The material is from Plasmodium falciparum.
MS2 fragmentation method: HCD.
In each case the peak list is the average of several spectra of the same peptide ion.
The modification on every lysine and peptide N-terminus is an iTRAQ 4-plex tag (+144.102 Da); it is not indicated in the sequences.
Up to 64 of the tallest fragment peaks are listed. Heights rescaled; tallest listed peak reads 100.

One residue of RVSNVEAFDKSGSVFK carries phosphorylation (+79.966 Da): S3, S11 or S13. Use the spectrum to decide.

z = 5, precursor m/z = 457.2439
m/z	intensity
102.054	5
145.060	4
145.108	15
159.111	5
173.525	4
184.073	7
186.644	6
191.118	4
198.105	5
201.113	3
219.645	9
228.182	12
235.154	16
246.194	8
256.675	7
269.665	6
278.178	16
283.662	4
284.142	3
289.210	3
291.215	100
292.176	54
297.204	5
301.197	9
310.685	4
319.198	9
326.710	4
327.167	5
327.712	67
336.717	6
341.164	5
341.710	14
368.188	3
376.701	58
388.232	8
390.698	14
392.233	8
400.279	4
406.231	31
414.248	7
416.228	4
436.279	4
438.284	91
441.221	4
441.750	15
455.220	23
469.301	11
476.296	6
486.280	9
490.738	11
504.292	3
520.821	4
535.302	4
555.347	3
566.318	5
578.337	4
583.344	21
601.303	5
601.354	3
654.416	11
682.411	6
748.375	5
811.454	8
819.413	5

The site of modification is S3; the peptide is RVS[Phospho]NVEAFDKSGSVFK. Ion(s) b5^2 at 390.698, b6^2 at 455.220 and b7^2 at 490.738: match for S3, no match for S11. Compatible with b5^2 at 390.698, b6^2 at 455.220 and b7^2 at 490.738: S3. Not compatible: S13.

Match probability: 0.99
Ion assignments: 102.054 [imm. E]; 145.060 [SG internal]; 145.108 [whole tag]; 219.645 [y2^2]; 235.154 [b3-98^2]; 284.142 [b3^2]; 291.215 [y1]; 292.176 [b4-98^2]; 341.164 [b4^2]; 341.710 [b5-98^2]; 388.232 [DK internal]; 390.698 [b5^2]; 400.279 [b2]; 406.231 [b6-98^2]; 438.284 [y2]; 441.750 [b7-98^2]; 455.220 [b6^2]; 469.301 [b3-98]; 490.738 [b7^2]; 504.292 [KSGS internal]; 520.821 [y7^2]; 535.302 [FDK internal]; 578.337 [y8^2]; 583.344 [b4-98]; 682.411 [b5-98]; 811.454 [b6-98]